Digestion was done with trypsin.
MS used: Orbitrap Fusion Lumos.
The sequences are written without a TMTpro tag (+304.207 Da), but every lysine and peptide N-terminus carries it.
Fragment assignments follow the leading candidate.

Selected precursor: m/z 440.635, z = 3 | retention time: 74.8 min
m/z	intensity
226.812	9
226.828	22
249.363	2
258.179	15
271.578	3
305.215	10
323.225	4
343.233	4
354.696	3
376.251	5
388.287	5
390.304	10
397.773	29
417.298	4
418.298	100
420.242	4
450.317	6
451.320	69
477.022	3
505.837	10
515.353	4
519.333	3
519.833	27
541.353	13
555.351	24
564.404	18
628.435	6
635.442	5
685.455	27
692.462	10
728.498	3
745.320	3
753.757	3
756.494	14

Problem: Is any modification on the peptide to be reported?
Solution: No modification to report.

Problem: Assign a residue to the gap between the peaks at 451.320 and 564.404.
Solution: Gap of 113.084 observed, consistent with residue mass 113.084 for leucine or isoleucine (L/I).

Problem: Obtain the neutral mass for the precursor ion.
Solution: Take the m/z, subtract 1.00728, multiply what remains by 3, and you get 1318.883 Da.

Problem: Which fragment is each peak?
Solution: 451.320 is y1 +K | 564.404 is y2 +I | 635.442 is y3 +A | 692.462 is y4 +G | 418.298 is b1 +L | 515.353 is b2 +P | 628.435 is b3 +I | 685.455 is b4 +G | 756.494 is b5 +A | 390.304 is a1 | 728.498 is a5 | 305.215 is tag ion

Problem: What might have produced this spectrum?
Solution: LPIGAIK
Certainty: very high

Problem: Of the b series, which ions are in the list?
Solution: b1, b2, b3, b4 and b5.

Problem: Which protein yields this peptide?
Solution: Ribosomal RNA small subunit methyltransferase G 3 (rsmG3, Q6MGL7), residues 205 to 211.